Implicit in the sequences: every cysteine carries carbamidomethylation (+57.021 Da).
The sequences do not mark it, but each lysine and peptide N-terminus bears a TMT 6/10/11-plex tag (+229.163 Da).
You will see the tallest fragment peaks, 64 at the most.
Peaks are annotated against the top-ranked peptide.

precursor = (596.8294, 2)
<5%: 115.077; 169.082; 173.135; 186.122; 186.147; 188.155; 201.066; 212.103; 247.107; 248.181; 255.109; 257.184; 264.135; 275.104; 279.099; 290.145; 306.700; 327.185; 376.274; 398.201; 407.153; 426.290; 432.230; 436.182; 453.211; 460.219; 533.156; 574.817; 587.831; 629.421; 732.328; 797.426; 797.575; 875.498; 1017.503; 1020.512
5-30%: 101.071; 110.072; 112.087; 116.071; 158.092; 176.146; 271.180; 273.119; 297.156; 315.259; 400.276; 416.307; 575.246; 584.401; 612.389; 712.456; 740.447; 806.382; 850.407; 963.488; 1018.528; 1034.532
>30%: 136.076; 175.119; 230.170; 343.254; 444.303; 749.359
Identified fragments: 101.071: Imm-Q, 112.087: Imm-R-NH3, 136.076: Imm-Y, 158.092: y1-NH3, 175.119: y1, 230.170: intact tag, 273.119: y2-NH3, 279.099: int YD, 290.145: y2, 297.156: int PAQ, 315.259: a1, 343.254: b1, 398.201: int TPAQ, 407.153: int QYD, 416.307: a2, 426.290: b2-H2O, 436.182: y3-NH3, 444.303: b2, 453.211: y3, 460.219: int PAQY, 575.246: int PAQYD, 587.831: prec-H2O++, 612.389: b4, 712.456: a5, 732.328: y6-NH3, 740.447: b5, 749.359: y6, 850.407: y7, 1018.528: b7
Candidates: {"LTPAQYDR": "firm"}
Modifications: only the fixed ones
Calculated monoisotopic mass: 1191.6451 Da
Share of listed intensity explained: 76%
Bonds covered: 6 of 7
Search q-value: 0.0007
Taxon: Homo sapiens
Measured neutral mass: 1191.644 Da
Order not shown by the fragments: P3-A4

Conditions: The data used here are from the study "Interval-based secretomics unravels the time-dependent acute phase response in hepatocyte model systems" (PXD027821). The material is from Homo sapiens. Sample conditions: material: secretome (cell culture supernatant). Protease used: trypsin. Acquired on Q Exactive.